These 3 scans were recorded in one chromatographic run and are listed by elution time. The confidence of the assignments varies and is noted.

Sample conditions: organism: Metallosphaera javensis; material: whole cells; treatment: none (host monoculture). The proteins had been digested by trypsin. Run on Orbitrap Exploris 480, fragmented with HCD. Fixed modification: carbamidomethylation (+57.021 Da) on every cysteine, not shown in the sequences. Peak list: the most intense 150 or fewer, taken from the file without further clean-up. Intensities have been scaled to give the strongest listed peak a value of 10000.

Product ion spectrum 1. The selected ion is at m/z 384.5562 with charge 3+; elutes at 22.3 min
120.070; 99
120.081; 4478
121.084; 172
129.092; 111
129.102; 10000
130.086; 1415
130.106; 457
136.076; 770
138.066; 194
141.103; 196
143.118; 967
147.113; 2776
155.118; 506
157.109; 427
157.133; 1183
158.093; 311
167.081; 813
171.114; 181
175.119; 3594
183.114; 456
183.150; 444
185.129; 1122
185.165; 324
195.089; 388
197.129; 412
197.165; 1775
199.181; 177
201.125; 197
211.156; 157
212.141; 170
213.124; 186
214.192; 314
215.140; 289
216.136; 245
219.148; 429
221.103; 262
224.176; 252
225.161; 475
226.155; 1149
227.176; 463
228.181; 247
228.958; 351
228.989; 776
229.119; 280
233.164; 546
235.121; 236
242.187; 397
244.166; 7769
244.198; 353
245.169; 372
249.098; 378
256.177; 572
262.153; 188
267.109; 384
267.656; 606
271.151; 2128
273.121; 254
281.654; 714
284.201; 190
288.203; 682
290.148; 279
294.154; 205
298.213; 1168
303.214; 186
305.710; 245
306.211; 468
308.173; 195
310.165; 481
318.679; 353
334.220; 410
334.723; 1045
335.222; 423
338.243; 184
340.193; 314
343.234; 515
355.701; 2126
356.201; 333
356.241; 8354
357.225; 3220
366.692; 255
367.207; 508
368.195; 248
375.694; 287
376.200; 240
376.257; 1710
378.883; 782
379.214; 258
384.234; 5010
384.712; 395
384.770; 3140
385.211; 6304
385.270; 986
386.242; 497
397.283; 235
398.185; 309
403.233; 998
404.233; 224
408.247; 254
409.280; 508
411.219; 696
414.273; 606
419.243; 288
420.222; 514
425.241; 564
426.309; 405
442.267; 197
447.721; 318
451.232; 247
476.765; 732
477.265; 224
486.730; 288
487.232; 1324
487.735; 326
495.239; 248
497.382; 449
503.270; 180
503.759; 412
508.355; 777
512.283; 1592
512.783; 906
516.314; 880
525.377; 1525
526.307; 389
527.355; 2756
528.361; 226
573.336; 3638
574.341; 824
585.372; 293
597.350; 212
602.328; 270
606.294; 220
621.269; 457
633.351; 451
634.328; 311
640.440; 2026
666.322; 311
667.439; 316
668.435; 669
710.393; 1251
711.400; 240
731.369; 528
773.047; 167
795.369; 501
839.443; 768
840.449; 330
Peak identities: -
Match: not identified
Neutral mass: 1150.647 Da

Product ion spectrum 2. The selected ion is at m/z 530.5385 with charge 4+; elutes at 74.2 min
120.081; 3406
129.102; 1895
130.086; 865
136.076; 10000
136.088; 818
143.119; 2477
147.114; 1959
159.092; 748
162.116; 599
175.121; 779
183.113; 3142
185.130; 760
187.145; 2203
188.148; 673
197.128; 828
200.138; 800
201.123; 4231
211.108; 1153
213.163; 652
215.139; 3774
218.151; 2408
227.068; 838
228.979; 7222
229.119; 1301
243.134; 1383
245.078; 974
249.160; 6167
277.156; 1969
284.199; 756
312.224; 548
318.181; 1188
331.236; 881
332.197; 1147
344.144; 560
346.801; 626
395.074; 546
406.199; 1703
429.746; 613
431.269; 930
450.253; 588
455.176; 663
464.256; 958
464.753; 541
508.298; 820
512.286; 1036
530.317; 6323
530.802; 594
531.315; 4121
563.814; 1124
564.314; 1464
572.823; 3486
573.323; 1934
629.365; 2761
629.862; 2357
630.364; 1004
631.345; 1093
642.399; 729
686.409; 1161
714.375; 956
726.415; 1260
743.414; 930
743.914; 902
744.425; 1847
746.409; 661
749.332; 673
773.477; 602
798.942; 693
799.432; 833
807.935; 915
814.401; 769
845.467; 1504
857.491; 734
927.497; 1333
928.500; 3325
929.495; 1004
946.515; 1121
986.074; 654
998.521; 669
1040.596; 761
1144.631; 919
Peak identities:
- 147.114: y1 +K
- 218.151: y2 +A
- 331.236: y3 +L
- 631.345: y5 +YH
- 773.477: y6 +K(+14.02)
- 508.298: y8++ +EL
- 1144.631: y9 +E
- 572.823: y9++
- 629.365: y10++ +I
- 743.414: y12++ +DL
- 807.935: y13++ +E
- 857.491: y14++ +V
- 277.156: b2 +YI
- 406.199: b3 +E
- 749.332: b6 +VED
- 129.102: y1-H2O
- 130.086: y1-NH3
- 200.138: y2-H2O
- 201.123: y2-NH3
- 563.814: y9-H2O++
- 564.314: y9-NH3++
- 798.942: y13-H2O++
- 799.432: y13-NH3++
- 249.160: a2
- 185.130: internal LA
- 211.108: internal EV-H2O
- 215.139: internal IE-CO
- 227.068: internal ED-H2O
- 229.119: internal EV
- 243.134: internal IE
- 245.078: internal ED
- 344.144: internal VED
- 136.076: Y immonium
- 573.323: y9++ M+1
- 629.862: y10++ M+1
- 630.364: y10++ M+2
- 743.914: y12++ M+1
Match: YIEVEDLIEELK(+14.02)YHLAK - 80%; alternatively none of these - 20%
Neutral mass: 2118.125 Da

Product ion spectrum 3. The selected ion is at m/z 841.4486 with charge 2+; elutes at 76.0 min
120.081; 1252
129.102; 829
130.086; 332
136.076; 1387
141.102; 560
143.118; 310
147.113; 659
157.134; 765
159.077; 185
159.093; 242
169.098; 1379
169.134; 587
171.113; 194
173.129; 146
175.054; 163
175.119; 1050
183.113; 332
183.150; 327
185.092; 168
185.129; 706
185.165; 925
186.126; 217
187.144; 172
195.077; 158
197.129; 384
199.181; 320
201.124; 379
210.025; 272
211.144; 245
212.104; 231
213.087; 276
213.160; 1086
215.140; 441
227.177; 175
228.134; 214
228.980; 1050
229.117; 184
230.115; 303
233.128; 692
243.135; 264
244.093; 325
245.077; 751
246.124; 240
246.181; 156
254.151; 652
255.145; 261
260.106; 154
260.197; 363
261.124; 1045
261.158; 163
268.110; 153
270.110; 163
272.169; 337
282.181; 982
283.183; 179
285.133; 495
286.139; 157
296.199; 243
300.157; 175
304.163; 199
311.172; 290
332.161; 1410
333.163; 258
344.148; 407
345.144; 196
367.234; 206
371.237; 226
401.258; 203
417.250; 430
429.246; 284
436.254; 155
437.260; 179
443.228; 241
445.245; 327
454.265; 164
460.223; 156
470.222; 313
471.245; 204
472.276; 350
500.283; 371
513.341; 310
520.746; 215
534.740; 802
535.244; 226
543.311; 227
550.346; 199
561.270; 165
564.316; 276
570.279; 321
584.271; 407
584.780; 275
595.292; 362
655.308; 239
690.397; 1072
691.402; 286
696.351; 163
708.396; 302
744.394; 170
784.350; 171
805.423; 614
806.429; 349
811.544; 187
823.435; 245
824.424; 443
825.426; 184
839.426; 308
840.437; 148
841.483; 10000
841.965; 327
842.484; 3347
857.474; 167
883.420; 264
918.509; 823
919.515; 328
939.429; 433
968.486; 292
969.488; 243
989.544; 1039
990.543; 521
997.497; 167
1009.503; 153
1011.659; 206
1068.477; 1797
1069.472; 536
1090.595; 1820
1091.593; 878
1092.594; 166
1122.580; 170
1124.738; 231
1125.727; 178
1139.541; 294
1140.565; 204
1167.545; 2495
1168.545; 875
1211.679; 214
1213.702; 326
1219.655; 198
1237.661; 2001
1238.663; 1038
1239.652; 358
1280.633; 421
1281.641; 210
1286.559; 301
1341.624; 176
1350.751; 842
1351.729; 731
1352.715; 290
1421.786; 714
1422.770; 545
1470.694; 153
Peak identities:
- 175.119: y1 +R
- 690.397: y6
- 805.423: y7 +D
- 918.509: y8 +L
- 989.544: y9 +A
- 1090.595: y10 +T
- 1237.661: y11 +F
- 1350.751: y12 +L
- 1421.786: y13 +A
- 261.124: b2 +YP
- 332.161: b3 +A
- 445.245: b4 +L
- 1219.655: y11-H2O
- 233.128: a2
- 304.163: a3
- 417.250: a4
- 282.181: internal PAL
- 300.157: internal ALD
- 120.081: F immonium
- 136.076: Y immonium
- 283.183: internal PAL M+1
- 333.163: b3 M+1
- 691.402: y6 M+1
- 806.429: y7 M+1
- 919.515: y8 M+1
- 990.543: y9 M+1
- 1091.593: y10 M+1
- 1092.594: y10 M+2
- 1238.663: y11 M+1
Match: YPALFTALDATMVIR - 99%
Mass error: -4.9 ppm
Neutral mass: 1680.883 Da
Cleavage: one end was not made by the enzyme
Order not fixed by the main ion series: Y1-P2, A10-I14